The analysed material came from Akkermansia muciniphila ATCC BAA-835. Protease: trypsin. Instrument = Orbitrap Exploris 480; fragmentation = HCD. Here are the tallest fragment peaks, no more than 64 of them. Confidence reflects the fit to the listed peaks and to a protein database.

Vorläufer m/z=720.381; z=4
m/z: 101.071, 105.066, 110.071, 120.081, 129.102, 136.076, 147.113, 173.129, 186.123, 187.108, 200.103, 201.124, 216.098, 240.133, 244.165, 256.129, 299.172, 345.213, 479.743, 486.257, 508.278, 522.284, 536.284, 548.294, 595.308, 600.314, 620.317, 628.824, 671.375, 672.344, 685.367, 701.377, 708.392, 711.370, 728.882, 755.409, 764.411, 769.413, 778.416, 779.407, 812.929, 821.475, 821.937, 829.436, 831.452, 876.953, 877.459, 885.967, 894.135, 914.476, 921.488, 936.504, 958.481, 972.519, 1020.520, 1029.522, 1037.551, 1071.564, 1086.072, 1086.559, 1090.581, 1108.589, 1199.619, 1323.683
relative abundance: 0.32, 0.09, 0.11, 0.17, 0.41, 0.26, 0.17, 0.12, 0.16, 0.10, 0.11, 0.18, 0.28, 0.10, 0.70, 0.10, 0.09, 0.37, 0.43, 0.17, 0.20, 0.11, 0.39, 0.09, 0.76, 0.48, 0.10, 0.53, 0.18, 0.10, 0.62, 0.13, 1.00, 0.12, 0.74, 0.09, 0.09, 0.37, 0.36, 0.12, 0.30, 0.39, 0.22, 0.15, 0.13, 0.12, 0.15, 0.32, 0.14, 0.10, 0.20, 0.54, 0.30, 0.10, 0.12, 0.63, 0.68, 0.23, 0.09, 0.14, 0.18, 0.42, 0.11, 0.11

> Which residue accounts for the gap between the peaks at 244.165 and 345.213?
The difference is 101.048, which corresponds to threonine (T), residue mass 101.048.

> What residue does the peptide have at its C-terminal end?
K, lysine.

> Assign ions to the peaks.
147.113,y1 +K
244.165,y2 +P
345.213,y3 +T
508.278,y4 +Y
595.308,y5 +S
708.392,y6 +L
821.475,y7 +I
936.504,y8 +D
1037.551,y9 +T
1108.589,y10 +A
1323.683,y12 +SQ
701.377,b6
829.436,b7 +Q
958.481,b8 +E
479.743,b8^2+
1071.564,b9 +I
536.284,b9^2+
1199.619,b10 +Q
600.314,b10^2+
628.824,b11^2+ +G
685.367,b12^2+ +L
728.882,b13^2+ +S
486.257,b13^3+
778.416,b14^2+ +V
821.937,b15^2+ +S
548.294,b15^3+
885.967,b16^2+ +Q
921.488,b17^2+ +A
1029.522,b19^2+ +TD
129.102,y1-H2O
1020.520,y9-NH3
1090.581,y10-H2O
620.317,b11-NH3^2+
769.413,b14-H2O^2+
812.929,b15-H2O^2+
876.953,b16-H2O^2+
173.129,internal LS-CO
187.108,internal SV
200.103,internal AQ
201.124,internal LS
216.098,internal SQ
299.172,internal VAQ
101.071,imm. Q
136.076,imm. Y
877.459,b16-H2O^2+ iso1

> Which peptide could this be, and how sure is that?
- KMRDVAQEIQGLSVSQATDILSYTPK: 99%

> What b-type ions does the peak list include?
b6, b7, b8, b9, b10, b11, b12, b13, b14, b15, b16, b17 and b19.

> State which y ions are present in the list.
y1, y2, y3, y4, y5, y6, y7, y8, y9, y10 and y12.

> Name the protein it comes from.
Large ribosomal subunit protein uL22 (rplV, B2UMT4), residues 16 to 41.